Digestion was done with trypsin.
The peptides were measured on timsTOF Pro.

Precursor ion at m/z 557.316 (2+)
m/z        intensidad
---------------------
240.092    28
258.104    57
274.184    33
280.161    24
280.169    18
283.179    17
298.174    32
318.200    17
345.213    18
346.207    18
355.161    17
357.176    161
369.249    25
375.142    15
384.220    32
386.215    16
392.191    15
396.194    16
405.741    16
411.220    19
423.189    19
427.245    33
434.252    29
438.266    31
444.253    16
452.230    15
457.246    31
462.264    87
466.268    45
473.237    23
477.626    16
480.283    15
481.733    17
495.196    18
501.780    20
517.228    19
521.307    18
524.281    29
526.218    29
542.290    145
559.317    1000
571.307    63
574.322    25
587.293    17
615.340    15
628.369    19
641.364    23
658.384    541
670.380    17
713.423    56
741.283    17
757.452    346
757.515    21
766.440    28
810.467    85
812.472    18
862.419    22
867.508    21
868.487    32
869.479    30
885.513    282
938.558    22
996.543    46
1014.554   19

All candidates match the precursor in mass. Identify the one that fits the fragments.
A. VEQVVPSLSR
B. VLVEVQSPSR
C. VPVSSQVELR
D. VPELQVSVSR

A
Tally of matched b and y ions: 8 for A, 1 for B, 1 for C and 1 for D.

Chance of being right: 99%
Fragment annotation:
  280.161 y5++
  298.174 internal PSL
  357.176 b3+
  434.252 y8-H2O++
  444.253 y4-H2O+
  462.264 y4+
  542.290 y5-NH3+
  559.317 y5+
  641.364 y6-NH3+
  658.384 y6+
  757.452 y7+
  867.508 y8-H2O+
  868.487 y8-NH3+
  885.513 y8+
  996.543 y9-H2O+
  1014.554 y9+